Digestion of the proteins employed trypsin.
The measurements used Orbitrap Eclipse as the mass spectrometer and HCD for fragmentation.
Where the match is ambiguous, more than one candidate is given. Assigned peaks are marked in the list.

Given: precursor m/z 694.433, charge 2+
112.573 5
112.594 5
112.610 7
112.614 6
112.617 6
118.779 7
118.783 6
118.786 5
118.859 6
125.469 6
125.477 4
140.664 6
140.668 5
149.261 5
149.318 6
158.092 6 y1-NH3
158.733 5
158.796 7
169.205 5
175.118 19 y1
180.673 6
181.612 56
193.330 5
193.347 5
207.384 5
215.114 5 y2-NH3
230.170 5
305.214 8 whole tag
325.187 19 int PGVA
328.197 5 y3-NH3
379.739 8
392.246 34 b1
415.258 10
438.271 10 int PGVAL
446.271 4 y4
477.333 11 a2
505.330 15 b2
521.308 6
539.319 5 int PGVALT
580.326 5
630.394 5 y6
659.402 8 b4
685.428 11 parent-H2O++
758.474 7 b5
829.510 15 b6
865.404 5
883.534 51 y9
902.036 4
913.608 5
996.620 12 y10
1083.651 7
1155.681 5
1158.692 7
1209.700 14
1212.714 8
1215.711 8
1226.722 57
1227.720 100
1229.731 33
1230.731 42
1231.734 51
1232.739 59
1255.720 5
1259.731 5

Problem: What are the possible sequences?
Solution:
1) (+304.21)-SLPGVALTLGR (confidence 99%)

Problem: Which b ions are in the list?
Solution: b1, b2, b4, b5 and b6.

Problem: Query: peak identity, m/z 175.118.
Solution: m/z 175.118 is y1: the last residue (R), charge 1+.

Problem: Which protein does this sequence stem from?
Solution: Serine/threonine-protein phosphatase 4 regulatory subunit 1 (PPP4R1, Q8TF05), residues 648 to 658.